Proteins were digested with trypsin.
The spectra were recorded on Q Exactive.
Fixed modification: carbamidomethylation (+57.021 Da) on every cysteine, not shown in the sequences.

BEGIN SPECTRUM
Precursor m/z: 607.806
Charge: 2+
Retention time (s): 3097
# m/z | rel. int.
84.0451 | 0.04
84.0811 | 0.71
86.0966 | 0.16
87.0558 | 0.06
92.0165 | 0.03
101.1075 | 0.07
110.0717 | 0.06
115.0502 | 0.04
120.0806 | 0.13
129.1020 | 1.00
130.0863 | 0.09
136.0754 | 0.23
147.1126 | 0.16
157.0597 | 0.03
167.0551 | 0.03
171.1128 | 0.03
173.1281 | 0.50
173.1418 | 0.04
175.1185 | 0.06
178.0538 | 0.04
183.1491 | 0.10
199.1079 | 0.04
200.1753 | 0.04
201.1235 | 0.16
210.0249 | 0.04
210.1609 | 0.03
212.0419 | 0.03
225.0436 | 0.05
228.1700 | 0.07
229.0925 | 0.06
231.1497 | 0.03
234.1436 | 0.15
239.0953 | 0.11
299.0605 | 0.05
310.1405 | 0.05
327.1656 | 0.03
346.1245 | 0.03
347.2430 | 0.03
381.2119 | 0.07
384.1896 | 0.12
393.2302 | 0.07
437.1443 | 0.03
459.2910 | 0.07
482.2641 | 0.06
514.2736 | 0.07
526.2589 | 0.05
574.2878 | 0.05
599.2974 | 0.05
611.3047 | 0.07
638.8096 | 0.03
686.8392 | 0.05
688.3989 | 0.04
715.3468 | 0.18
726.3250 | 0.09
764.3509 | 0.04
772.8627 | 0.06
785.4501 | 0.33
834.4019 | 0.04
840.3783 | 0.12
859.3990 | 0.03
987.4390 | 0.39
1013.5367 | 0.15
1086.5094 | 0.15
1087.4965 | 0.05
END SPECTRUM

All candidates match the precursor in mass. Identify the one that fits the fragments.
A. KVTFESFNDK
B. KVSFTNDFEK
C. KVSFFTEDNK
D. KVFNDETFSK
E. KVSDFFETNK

Choice D (KVFNDETFSK).

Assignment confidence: 0.99
Labelled peaks:
y_1 147.11
y_2 234.14
y_3 381.21
y_4 482.26
y_5 611.30
y_6 726.33
y_7 840.38
y_8 987.44
y_9 1086.51
b_2 228.17
b_7 834.40
y_1-H2O 129.10
y_1-NH3 130.09
b_2-H2O 210.16
b_6-H2O 715.35
a_1 101.11
a_2 200.18
a_3 347.24
precursor-NH3++ 599.30
DET internal 346.12
E-H2O immonium 84.05
K-NH3 immonium 84.08
N immonium 87.06
F immonium 120.08
Probably co-isolated: SLGGNPTQAQLK, charge 2, m/z 607.33; its peaks: b_2 201.12, y_4 459.29, b_6 526.26, y_6 688.40, y_7 785.45, y_10 1013.54